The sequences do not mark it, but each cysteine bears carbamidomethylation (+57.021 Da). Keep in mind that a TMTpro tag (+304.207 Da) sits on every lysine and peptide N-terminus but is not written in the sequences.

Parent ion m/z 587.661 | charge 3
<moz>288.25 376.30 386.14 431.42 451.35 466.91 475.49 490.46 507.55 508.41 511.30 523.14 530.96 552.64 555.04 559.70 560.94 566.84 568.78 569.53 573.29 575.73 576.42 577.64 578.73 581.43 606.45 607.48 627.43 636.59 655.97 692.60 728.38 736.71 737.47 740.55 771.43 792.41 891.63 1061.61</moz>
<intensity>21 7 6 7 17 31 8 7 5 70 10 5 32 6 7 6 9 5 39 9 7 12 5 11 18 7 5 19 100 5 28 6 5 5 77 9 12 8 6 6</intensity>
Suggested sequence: GQYSPTSEVGK
Probability: 99%
PTMs: only the fixed ones
Chemical formula: C65[13C]14H127N15[15N]4O25
Calculated monoisotopic mass: 1759.9602 Da
Matched intensity: 48%
Backbone bonds with an ion: 6 of 10
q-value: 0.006
Precursor neutral mass: 1759.961 Da
Order not shown by the fragments: G1-Q2, P5-E8
Fragment annotation: y1 = 451.35, y2 = 508.41, y7^2 = 511.30, y8^2 = 555.04, b8-H2O^2 = 568.78, b8^2 = 577.64, y3 = 607.48, b9^2 = 627.43, y9^2 = 636.59, b10^2 = 655.97, b4 = 740.55

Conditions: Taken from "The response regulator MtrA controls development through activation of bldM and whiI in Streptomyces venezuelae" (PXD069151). Organism(s): Streptomyces venezuelae. The sample: strain: NRRL B-65442; material: mycelium from agar colonies; time: 5 days; mixed channels: wild type and mtrA deletion, each on MYM agar and R2YE agar; genome: NZ_CP018074.1. Peptides were generated by digestion with trypsin. Precursors were fragmented using CID; instrument: Orbitrap Eclipse. Fragment masses are of low resolution, good to about 0.5 m/z.